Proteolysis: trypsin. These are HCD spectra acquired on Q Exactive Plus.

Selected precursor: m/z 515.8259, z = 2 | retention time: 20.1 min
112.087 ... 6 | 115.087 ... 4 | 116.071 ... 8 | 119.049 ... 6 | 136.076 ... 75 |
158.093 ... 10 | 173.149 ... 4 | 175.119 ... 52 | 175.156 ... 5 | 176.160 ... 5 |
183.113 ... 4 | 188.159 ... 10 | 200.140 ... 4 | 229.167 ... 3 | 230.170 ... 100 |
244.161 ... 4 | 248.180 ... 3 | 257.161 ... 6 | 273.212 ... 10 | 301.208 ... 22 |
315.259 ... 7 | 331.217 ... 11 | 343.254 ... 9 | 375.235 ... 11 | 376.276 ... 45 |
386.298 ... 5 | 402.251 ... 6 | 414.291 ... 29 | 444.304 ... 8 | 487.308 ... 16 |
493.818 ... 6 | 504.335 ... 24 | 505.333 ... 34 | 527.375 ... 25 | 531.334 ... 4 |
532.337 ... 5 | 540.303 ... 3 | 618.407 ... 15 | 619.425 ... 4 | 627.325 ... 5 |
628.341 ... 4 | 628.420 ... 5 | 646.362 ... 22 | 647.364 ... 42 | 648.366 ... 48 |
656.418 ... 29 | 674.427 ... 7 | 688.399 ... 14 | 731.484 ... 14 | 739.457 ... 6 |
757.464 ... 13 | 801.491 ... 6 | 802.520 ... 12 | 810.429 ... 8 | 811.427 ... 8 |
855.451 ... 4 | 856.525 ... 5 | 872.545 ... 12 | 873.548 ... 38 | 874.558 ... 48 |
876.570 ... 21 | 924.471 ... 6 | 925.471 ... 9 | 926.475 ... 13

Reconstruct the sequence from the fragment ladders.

Charge 2+ and m/z 515.8259 put the neutral mass of the precursor at 1029.637 Da.

We read the y series from the C-terminus, starting from water plus a proton (19.018):
y1 175.119: +156.101 = R
y3 375.235: +200.116 = possibly L/I + S, or T + V (order not shown)
y ion 688.399: +313.164 = an open gap
Interval from the last y ion to the full peptide (MH+): 342.25 = L/I with the terminal +229.16

The b ladder begins at 1.007 (a proton) and is read from the N-terminus:
b1 343.254: +342.247 = L/I with the terminal +229.16
b2 414.291: +71.037 = A
b3 527.375: +113.084 = L/I
b4 656.418: +129.043 = E
b5 757.464: +101.046 = T
Remaining mass between the last b ion and MH+ - H2O: 255.17 = possibly R + V (order not shown)

The complement of y 175.119 lies 99.07 from b 757.464: V

The assignment is [TMT6plex]-IALETVR, and calculation gives its mass as 1029.639 Da. Telling L from I takes more than these masses.

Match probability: 0.95
What each peak is: 175.119 is y1; 375.235 is y3; 688.399 is y6; 343.254 is b1; 414.291 is b2; 527.375 is b3; 656.418 is b4; 757.464 is b5; 158.093 is y1-NH3; 257.161 is y2-NH3; 739.457 is b5-H2O; 315.259 is a1; 386.298 is a2; 628.420 is a4; 112.087 is immonium R-NH3; 230.170 is intact tag